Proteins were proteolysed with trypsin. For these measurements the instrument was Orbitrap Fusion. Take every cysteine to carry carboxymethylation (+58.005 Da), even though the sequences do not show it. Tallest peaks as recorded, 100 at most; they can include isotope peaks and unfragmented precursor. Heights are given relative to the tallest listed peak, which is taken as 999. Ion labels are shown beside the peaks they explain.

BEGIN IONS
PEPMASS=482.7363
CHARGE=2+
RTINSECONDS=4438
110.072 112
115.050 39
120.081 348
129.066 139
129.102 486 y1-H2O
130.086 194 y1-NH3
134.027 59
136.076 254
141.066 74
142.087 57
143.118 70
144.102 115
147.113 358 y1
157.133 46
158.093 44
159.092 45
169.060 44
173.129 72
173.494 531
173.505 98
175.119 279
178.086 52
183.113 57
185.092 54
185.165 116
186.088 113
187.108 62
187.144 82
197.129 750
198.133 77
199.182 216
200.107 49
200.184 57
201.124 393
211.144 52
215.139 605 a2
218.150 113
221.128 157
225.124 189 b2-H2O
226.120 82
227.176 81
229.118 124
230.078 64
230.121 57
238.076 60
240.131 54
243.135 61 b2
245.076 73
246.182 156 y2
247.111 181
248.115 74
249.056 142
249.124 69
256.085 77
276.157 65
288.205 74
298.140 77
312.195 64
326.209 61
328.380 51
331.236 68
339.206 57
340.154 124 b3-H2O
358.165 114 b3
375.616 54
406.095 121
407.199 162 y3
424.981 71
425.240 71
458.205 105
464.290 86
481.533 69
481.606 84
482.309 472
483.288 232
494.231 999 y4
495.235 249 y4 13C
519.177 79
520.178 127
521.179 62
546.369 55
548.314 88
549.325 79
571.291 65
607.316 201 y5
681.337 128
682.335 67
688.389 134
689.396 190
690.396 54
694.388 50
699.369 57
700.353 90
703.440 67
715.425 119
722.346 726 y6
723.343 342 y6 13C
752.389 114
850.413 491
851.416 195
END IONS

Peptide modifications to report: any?
None to report.

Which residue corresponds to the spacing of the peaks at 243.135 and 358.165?
It works out to 115.030, which fits aspartate (D) (residue mass 115.027).

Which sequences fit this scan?
- EIDISCVK [near certain]

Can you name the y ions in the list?
y1, y2, y3, y4, y5 and y6.